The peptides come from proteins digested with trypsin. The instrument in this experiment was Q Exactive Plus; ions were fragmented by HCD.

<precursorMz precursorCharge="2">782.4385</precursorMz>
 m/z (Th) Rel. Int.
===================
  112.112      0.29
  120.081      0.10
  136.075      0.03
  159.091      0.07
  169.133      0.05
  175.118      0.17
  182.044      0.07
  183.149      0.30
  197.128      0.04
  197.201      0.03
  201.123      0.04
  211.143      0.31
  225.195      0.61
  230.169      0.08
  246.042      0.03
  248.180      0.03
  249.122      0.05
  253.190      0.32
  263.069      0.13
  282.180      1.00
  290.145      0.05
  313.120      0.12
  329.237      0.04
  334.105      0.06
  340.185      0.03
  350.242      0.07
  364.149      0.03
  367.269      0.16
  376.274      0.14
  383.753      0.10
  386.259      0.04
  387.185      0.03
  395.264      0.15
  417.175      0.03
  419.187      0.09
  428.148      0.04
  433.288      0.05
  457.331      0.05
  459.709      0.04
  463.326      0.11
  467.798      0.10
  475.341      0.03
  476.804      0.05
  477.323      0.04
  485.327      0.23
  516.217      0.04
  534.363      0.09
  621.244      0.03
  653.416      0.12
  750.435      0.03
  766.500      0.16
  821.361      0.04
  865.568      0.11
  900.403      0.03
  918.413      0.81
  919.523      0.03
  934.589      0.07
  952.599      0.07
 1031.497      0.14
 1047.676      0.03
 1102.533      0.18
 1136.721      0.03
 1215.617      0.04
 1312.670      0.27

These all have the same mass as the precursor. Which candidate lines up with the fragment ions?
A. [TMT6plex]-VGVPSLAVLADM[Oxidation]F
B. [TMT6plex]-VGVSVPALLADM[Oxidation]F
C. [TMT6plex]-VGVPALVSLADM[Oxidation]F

C: [TMT6plex]-VGVPALVSLADM[Oxidation]F. Counting the matched b and y ions gives 7 for A, 7 for B and 10 for C.

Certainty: 0.99
Ions assigned: 120.081 (imm F); 230.169 (whole tag); 249.122 (y2-CH4SO); 313.120 (y2); 329.237 (b1); 364.149 (y3-CH4SO); 386.259 (b2); 428.148 (y3); 457.331 (a3); 485.327 (b3); 653.416 (b5); 750.435 (precursor-CH4SO^2); 766.500 (b6); 865.568 (b7); 934.589 (b8-H2O); 952.599 (b8); 1047.676 (b9-H2O); 1136.721 (b10)